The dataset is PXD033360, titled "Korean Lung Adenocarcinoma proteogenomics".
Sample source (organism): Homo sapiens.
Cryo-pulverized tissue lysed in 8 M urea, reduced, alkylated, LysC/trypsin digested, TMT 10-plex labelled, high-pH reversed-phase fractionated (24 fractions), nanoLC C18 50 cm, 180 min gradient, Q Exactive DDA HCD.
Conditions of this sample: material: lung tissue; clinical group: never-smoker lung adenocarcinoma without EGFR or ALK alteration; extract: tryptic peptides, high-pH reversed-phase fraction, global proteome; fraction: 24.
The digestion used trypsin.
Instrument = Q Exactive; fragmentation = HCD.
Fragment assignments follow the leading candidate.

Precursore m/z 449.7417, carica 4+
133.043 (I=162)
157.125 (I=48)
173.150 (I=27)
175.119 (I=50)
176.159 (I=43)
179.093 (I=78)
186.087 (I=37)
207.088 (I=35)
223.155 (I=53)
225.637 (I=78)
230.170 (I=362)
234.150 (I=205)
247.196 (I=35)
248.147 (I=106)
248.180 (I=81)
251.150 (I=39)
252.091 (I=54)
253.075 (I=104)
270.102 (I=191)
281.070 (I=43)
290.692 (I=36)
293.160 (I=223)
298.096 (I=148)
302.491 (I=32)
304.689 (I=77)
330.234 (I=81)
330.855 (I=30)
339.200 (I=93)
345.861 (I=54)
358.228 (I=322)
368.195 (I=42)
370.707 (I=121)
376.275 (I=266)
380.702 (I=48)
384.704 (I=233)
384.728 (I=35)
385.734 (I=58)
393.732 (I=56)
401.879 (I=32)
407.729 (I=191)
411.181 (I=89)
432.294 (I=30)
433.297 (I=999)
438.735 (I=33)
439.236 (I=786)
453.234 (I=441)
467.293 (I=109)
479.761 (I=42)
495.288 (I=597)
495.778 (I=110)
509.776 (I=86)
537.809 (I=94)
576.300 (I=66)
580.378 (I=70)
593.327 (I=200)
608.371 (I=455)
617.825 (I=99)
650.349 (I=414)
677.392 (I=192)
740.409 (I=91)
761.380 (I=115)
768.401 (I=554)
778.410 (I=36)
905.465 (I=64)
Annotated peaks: y1 +K(tmt) = 376.275; y2 +G = 433.297; y3 +C(cam) = 593.327; y4 +G = 650.349; y5 +Q = 778.410; b1 +(tmt)-Q = 358.228; b2 +H = 495.288; b2(2+) = 248.147; b3 +I = 608.371; b3(2+) = 304.689; b4 +C(cam) = 768.401; b4(2+) = 384.704; b5 +H = 905.465; b5(2+) = 453.234; b5(3+) = 302.491; b6(2+) +I = 509.776; b8(3+) +QG = 401.879; y3-17 = 576.300; y5-17 = 761.380; a1 = 330.234; a2 = 467.293; a3 = 580.378; a4 = 740.409; int(QG) = 186.087; int(HI-28) = 223.155; int(HI) = 251.150; int(C(cam)H-28) = 270.102; int(C(cam)H) = 298.096; int(HIC(cam)) = 411.181; immonium C(cam) = 133.043; intact tag = 230.170
Ranking:
1) (tmt)-QHIC(cam)HIQGC(cam)GK(tmt) (0.99)
Elemental formula: C70[13C]8H128N22[15N]2O20S2 | Matched intensity: 67% | Bonds covered: 10 of 10 | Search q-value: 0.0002 | Protein match: Transcription factor Sp1 (SP1, P08047) | Location: 625-635 | Organism: Homo sapiens | Precursor neutral mass: 1794.938 Da | Order not fixed by the main ion series: none